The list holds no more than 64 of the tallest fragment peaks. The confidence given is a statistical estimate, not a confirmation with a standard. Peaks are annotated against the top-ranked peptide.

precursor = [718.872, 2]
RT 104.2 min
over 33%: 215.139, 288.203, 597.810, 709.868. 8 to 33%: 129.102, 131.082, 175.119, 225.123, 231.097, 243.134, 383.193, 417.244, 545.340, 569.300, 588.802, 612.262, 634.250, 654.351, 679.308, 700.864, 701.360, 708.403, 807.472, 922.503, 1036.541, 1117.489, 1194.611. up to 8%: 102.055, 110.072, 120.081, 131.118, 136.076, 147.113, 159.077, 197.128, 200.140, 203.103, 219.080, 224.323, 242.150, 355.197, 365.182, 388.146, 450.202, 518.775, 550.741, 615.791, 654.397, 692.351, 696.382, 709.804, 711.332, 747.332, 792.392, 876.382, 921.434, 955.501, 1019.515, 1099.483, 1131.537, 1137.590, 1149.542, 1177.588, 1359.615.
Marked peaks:
y1 175.119
y2 288.203
y3 417.244
y4 545.340
y5 708.403
y6 807.472
y7 922.503
y8 1036.541
y8²⁺ 518.775
y9 1137.590
y9²⁺ 569.300
y10 1194.611
y10²⁺ 597.810
y11²⁺ 654.351
b2 243.134
b10 1149.542
y8-NH3 1019.515
y10-NH3 1177.588
y10-H2O²⁺ 588.802
b2-H2O 225.123
b4-H2O 383.193
b6-H2O 612.262
b7-H2O 711.332
b10-H2O 1131.537
a1 102.055
a2 215.139
precursor-H2O²⁺ 709.868
int GT-CO 131.082
int GT 159.077
int GTND 388.146
immonium Y 136.076
Plausible peptides:
#1 ELGTNDVYKELR	very high
Mods: none
Elemental formula: C62H101N17O22
Calculated monoisotopic mass: 1435.7307 Da
Share of listed intensity explained: 73%
Backbone bonds with an ion: 11 of 11
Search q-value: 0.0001
Observed mass: 1435.729 Da

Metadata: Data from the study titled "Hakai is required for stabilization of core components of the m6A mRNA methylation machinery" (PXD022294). Material from Drosophila melanogaster was analysed. Recorded for this sample: strain: S2R+; material: cells; genotype: control knockdown (lacZ dsRNA). For digestion, trypsin was used. Fragmentation was carried out by HCD, with Q Exactive Plus as the instrument.